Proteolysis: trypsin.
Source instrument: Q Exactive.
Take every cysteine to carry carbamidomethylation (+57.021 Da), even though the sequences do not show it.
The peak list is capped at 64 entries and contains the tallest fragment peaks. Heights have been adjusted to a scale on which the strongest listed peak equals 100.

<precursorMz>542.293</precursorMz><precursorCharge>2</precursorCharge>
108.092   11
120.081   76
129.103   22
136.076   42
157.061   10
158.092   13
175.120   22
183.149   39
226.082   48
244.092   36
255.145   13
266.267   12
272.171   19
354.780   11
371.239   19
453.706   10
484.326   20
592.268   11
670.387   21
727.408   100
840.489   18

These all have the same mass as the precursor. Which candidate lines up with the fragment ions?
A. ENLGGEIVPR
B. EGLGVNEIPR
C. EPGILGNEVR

Answer: A
A count of matched b and y ions gives 8 for A, 3 for B and 1 for C.

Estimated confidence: 99%
Assignments: 175.120 [y1], 272.171 [y2], 371.239 [y3], 484.326 [y4], 670.387 [y6], 727.408 [y7], 840.489 [y8], 244.092 [b2], 158.092 [y1-NH3], 255.145 [y2-NH3], 226.082 [b2-H2O]